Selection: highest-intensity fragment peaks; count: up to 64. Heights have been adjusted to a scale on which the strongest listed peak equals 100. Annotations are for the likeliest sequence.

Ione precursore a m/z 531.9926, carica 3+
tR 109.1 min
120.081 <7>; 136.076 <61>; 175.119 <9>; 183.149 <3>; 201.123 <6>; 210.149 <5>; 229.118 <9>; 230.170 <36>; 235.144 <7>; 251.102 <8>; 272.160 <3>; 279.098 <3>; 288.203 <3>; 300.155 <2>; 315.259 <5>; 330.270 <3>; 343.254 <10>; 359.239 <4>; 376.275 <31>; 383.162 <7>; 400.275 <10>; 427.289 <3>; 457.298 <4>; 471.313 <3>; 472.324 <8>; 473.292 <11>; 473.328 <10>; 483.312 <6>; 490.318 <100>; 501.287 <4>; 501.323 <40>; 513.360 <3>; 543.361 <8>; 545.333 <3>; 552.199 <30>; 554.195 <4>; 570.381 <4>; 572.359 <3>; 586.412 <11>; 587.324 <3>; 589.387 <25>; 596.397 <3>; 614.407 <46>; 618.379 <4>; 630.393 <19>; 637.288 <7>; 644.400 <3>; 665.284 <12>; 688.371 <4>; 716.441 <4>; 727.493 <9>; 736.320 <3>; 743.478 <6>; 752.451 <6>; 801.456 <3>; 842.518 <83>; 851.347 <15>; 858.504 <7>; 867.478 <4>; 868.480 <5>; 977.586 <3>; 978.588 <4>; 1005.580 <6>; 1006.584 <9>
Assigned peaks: 376.275 = y1 | 490.318 = y2 | 589.387 = y3 | 752.451 = y4 | 867.478 = y5 | 343.254 = b1 | 400.275 = b2 | 501.323 = b3 | 614.407 = b4 | 727.493 = b5 | 842.518 = b6 | 1005.580 = b7 | 473.292 = y2-NH3 | 572.359 = y3-NH3 | 483.312 = b3-H2O | 596.397 = b4-H2O | 315.259 = a1 | 473.328 = a3 | 586.412 = a4 | 977.586 = a7 | 201.123 = internal LD-CO | 229.118 = internal LD | 251.102 = internal DY-CO | 272.160 = internal GTI | 279.098 = internal DY | 136.076 = Y immonium | 230.170 = intact tag
Candidate: (+229.16)-LGTILDYVNK(+229.16)
Estimated probability: 0.99
Other candidates: none
Modified residues: a TMT 6/10/11-plex tag on the N-terminus and a TMT 6/10/11-plex tag on K10
Chemical formula: C68[13C]8H126N14[15N]2O20
Monoisotopic mass: 1592.9543 Da
Matched intensity: 70%
Bond coverage: 9 of 9
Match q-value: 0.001
Precursor neutral mass: 1592.956 Da

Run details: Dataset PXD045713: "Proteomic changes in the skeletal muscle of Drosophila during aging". Sample origin: Drosophila melanogaster. The sample: run type: fraction series; strain: w1118; material: thorax (skeletal muscle), male; mixed conditions: age 1 week and 8 weeks; fraction: 15. Peptides were generated by digestion with trypsin. These are HCD spectra acquired on Orbitrap Fusion.